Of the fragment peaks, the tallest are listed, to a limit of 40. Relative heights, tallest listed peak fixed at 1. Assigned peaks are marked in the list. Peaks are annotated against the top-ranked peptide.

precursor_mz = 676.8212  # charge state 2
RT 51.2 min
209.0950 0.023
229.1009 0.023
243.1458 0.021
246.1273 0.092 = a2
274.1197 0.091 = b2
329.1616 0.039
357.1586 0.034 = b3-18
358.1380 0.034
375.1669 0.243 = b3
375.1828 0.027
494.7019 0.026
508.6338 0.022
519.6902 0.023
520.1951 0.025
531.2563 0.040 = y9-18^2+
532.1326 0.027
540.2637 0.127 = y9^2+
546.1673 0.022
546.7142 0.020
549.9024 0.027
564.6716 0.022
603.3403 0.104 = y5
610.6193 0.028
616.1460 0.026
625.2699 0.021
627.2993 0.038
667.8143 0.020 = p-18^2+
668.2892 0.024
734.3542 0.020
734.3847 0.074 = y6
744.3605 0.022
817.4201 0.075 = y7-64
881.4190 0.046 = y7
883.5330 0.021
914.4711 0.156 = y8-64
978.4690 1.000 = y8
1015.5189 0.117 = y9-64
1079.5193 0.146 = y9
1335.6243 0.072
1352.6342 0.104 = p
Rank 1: C[+57.0215]LTPM[+15.9949]MSEVIR
ID confidence: 95%
Modifications: carbamidomethylation on C1 and oxidation on M5 | Elemental formula: C55H97N15O18S3 | Monoisotopic mass: 1351.6298 Da | Mass error: -1.5 ppm | Matched intensity: 79% | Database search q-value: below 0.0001

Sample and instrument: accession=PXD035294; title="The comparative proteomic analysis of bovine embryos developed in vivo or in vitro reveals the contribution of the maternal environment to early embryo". This sample is of Bos taurus origin. The protease here was trypsin. The experiment used timsTOF as its mass spectrometer.